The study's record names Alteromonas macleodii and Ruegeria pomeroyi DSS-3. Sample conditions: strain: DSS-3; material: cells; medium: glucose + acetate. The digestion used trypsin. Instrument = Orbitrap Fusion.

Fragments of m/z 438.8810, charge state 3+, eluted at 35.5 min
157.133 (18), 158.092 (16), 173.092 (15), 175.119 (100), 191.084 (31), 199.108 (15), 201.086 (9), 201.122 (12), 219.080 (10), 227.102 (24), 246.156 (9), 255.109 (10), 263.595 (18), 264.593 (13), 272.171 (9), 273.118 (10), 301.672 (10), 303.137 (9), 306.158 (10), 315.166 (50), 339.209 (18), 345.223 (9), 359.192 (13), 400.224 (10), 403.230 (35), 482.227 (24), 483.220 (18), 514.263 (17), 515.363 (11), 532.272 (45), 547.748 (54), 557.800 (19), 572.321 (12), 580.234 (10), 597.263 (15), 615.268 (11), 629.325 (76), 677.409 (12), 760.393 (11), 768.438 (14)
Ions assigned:
- 175.12: y1+
- 403.23: y3+
- 532.27: y4+
- 629.33: y5+
- 315.17: b3+
- 615.27: b6+
- 158.09: y1-NH3+
- 273.12: y2-NH3+
- 514.26: y4-H2O+
- 306.16: y5-H2O++
- 483.22: b5-H2O+
- 597.26: b6-H2O+
- 199.11: int. PE-CO
- 227.10: int. PE
Ranked matches:
- EGKGENAPEIDR (high, 99%)
Theoretical neutral mass: 1313.6212 Da
Error: +0.0 ppm
Protein: Restriction endonuclease BglII (SPO0928, Q5LUX4)